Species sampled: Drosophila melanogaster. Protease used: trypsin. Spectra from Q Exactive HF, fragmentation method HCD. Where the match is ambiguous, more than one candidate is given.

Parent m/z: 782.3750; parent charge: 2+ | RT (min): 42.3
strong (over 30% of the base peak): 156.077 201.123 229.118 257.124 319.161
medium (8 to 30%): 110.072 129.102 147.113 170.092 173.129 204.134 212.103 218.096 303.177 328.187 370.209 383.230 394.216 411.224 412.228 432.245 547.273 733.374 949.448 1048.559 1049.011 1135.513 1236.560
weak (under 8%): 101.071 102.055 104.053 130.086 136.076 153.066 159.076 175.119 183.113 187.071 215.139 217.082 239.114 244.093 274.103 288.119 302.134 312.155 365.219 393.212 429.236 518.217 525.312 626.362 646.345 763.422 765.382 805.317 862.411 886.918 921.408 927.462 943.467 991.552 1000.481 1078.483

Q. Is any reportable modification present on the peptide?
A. The answer is yes: deamidation on N13.

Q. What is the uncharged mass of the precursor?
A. It comes to 1562.735 Da, via (m/z − 1.00728) × 2.

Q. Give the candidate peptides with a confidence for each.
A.
#1 DLVTGESESVDIN[Deamidated]GK [0.99]

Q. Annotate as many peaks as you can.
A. 147.113 y1; 204.134 y2; 319.161 y3; 432.245 y4; 547.273 y5; 646.345 y6; 733.374 y7; 862.411 y8; 949.448 y9; 1078.483 y10; 1135.513 y11; 1236.560 y12; 229.118 b2; 328.187 b3; 429.236 b4; 129.102 y1-18; 130.086 y1-17; 302.134 y3-17; 411.224 b4-18; 201.123 a2; 159.076 internal TG; 187.071 internal GE; 217.082 internal ES; 274.103 internal GES; 288.119 internal TGE; 102.055 immonium E

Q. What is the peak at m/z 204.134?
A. For m/z 204.134, the assignment is y2: the last 2 residues (GK), charge 1+.

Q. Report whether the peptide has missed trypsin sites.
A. No missed cleavages.

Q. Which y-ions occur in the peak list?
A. y1, y2, y3, y4, y5, y6, y7, y8, y9, y10, y11 and y12.

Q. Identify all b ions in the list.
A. b2, b3 and b4.